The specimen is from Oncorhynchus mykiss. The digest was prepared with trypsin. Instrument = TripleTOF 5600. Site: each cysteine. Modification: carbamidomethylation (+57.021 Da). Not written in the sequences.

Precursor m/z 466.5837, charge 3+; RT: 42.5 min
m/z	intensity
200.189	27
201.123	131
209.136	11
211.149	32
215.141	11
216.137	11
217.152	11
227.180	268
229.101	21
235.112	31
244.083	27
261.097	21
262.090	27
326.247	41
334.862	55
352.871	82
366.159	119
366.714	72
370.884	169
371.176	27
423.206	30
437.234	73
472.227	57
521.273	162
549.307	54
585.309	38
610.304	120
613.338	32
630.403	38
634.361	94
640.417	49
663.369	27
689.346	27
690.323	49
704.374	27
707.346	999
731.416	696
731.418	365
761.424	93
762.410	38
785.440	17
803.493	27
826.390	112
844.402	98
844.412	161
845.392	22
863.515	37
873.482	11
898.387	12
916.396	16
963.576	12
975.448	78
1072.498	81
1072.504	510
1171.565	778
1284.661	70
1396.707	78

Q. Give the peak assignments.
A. 227.180 is b2, 229.101 is int(PM), 326.247 is b3, 366.159 is int(PMH), 610.304 is y5, 689.346 is y6-H2O, 690.323 is y6-NH3, 707.346 is y6, 826.390 is y7-H2O, 844.402 is y7, 975.448 is y8, 1072.498 is y9, 1171.565 is y10, 1284.661 is y11

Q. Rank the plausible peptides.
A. IIVPMHPSQYGR [99%]

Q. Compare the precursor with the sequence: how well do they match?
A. The computed m/z is 466.5835; the error is therefore +0.5 ppm.